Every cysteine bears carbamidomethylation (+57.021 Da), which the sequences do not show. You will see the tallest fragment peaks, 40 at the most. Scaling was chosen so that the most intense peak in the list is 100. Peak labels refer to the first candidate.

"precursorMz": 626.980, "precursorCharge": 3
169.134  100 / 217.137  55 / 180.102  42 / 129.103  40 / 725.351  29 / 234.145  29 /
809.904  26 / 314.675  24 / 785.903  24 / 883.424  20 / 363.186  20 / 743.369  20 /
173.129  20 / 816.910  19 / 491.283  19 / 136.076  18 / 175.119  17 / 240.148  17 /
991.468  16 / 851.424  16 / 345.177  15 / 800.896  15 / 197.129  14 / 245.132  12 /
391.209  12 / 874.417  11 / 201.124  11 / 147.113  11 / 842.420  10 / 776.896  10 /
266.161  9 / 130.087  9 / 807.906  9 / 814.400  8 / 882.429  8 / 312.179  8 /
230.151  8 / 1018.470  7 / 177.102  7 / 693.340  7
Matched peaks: 147.113 = y1+ +K; 1018.470 = y8+; 809.904 = y13++; 883.424 = y14++ +M[Oxidation]; 129.103 = y1-H2O+; 130.087 = y1-NH3+; 266.161 = y2-H2O+; 800.896 = y13-H2O++; 851.424 = y14-CH4SO++; 874.417 = y14-H2O++; 197.129 = b2-CH4SO+; 725.351 = b12-NH3++
Call: LM[Oxidation]SFRPIKM[Dioxidation]DAQEHK (30%); LMSFRP[Oxidation]IKM[Dioxidation]DAQEHK (5%)
Too few site-determining ions to place the modification firmly.
Precursor neutral mass: 1877.918 Da

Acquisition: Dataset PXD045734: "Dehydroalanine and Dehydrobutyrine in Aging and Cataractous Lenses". Organism: Homo sapiens. Conditions of this sample: material: lens fiber cells; extract: urea-insoluble fraction; lens region: cortex. The digest was prepared with trypsin. The instrument was Q Exactive, and the fragmentation method was HCD.